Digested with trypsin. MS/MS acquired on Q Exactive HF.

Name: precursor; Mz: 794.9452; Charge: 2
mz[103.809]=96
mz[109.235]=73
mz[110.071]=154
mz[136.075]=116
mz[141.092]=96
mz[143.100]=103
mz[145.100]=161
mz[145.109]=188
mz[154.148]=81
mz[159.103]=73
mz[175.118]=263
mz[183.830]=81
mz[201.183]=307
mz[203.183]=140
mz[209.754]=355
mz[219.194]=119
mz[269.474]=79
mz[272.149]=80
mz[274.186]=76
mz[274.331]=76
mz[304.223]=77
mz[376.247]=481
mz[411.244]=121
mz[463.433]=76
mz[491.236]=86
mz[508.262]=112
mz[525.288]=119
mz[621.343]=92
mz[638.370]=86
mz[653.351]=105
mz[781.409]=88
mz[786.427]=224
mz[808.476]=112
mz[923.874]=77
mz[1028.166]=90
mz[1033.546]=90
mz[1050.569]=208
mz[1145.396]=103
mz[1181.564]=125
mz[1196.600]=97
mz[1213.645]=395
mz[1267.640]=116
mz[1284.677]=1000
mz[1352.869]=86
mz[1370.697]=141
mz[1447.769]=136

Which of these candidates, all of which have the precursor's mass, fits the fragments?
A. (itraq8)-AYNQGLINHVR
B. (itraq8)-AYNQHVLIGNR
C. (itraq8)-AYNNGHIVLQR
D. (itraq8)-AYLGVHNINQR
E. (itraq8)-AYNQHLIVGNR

A - (itraq8)-AYNQGLINHVR.

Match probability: 0.99
Peak annotations:
- 110.071: Imm-H
- 136.075: Imm-Y
- 175.118: y1
- 274.186: y2
- 376.247: b1
- 411.244: y3
- 508.262: y4-NH3
- 525.288: y4
- 621.343: y5-NH3
- 638.370: y5
- 653.351: b3
- 781.409: b4
- 786.427: parent-NH3++
- 808.476: y7
- 1033.546: y9-NH3
- 1050.569: y9
- 1196.600: y10-NH3
- 1213.645: y10